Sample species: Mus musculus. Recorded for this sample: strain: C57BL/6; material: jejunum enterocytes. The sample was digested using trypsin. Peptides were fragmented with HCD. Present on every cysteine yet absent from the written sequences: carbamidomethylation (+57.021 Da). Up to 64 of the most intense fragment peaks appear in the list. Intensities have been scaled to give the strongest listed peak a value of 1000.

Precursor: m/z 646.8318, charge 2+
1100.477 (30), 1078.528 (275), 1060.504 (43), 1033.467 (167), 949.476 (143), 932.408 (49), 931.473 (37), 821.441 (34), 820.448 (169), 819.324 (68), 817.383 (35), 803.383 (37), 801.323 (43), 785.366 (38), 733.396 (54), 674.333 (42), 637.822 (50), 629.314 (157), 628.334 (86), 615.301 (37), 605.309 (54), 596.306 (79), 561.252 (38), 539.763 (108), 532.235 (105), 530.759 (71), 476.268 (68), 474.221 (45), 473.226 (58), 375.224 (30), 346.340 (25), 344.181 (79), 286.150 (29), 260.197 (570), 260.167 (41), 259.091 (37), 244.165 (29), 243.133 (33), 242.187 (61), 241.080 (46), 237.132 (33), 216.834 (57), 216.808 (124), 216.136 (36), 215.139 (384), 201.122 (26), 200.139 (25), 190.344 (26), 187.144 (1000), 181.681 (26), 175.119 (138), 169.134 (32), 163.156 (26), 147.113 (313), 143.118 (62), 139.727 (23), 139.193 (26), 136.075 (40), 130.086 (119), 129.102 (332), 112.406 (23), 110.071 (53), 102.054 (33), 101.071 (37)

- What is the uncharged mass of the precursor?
  1291.649 Da = 2 × (m/z − 1.00728).

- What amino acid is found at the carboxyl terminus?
  Lysine (K)

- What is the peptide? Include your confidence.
  * TLEESKETDIK (confidence 99%)

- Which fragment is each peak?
  - imm E, 102.054
- y1-H2O, 129.102
- y1-NH3, 130.086
- y1, 147.113
- a2, 187.144
- b2, 215.139
- internal EE-H2O, 241.080
- y2-H2O, 242.187
- internal LE, 243.133
- internal EE, 259.091
- y2, 260.197
- b3, 344.181
- y3, 375.224
- b4, 473.226
- internal EESK, 474.221
- y4, 476.268
- y9-H2O++, 530.759
- y9++, 539.763
- y10++, 596.306
- y5, 605.309
- prec-H2O++, 637.822
- y6, 733.396
- b7, 817.383
- y7, 820.448
- y8-H2O, 931.473
- y8, 949.476
- b9, 1033.467
- y9-H2O, 1060.504
- y9, 1078.528

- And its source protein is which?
  E3 ubiquitin-protein ligase HUWE1 (Huwe1, Q7TMY8), residues 1703 to 1713.

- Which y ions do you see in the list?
  y1, y2, y3, y4, y5, y6, y7, y8, y9 and y10.